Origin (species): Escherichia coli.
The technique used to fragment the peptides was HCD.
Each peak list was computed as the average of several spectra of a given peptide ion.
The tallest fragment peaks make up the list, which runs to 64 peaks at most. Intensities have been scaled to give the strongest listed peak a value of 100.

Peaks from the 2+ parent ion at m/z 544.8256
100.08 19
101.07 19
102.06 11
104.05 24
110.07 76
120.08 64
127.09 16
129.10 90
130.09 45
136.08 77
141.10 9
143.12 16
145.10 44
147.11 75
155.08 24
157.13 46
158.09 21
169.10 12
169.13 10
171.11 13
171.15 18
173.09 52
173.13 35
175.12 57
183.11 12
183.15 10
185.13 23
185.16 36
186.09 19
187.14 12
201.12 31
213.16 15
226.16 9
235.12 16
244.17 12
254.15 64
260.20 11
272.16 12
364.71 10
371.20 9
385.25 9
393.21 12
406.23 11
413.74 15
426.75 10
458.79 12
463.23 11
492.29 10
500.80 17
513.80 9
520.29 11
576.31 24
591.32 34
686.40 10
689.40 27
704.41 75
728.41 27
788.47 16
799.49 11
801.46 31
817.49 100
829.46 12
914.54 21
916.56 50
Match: ATVILAHTIK with a sodium ion in place of a proton (+21.982 Da); the site is not settled
Est. probability: 99%
Other possibilities: none
From protein: Pyruvate dehydrogenase E1 component (aceE, P0AFG8) | Organism: Escherichia coli
Assigned peaks: 110.07 imm(H), 145.10 a2, 155.08 b2-H2O, 169.10 y1, 173.09 b2, 244.17 a3, 254.15 b3-H2O, 272.16 b3, 385.25 b4, 458.79 y8^2, 500.80 y9-NH3^2, 520.29 y4, 591.32 y5, 686.40 y6-H2O, 704.41 y6, 799.49 y7-H2O, 817.49 y7, 916.56 y8